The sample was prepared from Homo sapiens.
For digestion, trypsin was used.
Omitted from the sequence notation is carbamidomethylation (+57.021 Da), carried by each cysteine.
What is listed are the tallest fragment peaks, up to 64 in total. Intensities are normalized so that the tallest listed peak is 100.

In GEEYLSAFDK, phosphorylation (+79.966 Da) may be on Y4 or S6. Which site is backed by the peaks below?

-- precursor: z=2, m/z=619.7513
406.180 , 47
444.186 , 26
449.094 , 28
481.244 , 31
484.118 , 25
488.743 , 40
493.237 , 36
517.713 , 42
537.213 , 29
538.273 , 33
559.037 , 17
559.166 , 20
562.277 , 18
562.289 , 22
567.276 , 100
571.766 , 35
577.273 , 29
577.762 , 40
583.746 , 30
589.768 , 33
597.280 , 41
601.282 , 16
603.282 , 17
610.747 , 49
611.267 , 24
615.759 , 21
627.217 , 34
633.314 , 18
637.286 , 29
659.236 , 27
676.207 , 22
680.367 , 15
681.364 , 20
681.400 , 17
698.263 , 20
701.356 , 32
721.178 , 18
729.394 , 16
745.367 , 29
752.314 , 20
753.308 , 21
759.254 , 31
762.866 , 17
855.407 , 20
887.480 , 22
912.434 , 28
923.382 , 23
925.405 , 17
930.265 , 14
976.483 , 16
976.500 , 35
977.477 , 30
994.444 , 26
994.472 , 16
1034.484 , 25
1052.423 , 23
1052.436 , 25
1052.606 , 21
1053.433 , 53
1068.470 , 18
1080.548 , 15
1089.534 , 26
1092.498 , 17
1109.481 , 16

The site of modification is Y4; the peptide is GEEY[Phospho]LSAFDK. There is a fit between y5 at 567.276 and y6 at 680.367 and Y4, and none between y5 at 567.276 and y6 at 680.367 and S6.

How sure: very high
Peak annotations: 517.713 y8-H2O++, 567.276 y5, 610.747 precursor-H2O++, 680.367 y6, 759.254 b6, 923.382 y7, 1052.436 y8